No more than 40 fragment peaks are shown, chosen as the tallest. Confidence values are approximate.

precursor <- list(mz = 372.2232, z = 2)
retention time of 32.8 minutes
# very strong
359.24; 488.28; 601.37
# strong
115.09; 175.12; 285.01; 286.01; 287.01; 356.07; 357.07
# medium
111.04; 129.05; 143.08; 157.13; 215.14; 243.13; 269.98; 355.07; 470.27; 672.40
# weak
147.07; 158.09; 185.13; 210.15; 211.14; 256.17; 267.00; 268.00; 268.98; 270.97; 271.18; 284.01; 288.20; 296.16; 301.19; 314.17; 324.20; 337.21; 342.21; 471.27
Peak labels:
m/z 115.09: a2
m/z 143.08: b2
m/z 157.13: AL-CO internal
m/z 158.09: y1-NH3
m/z 175.12: y1
m/z 185.13: AL internal
m/z 215.14: LQ[Deamidated]-CO internal
m/z 243.13: LQ[Deamidated] internal
m/z 256.17: b3
m/z 271.18: y2-NH3
m/z 288.20: y2
m/z 301.19: y5²⁺
m/z 314.17: ALQ[Deamidated] internal
m/z 342.21: y3-NH3
m/z 359.24: y3
m/z 470.27: y4-H2O
m/z 488.28: y4
m/z 601.37: y5
m/z 672.40: y6
Rank 1: AALQ[Deamidated]ALR
Confidence: 35%
Close rivals: AAIQ[Deamidated]ALR (confidence 30%); AALQ[Deamidated]AIR (confidence 30%)
Mass alone cannot separate the I and L versions.

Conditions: Sample source (organism): Homo sapiens. Protease: trypsin. MS2 fragmentation method: HCD.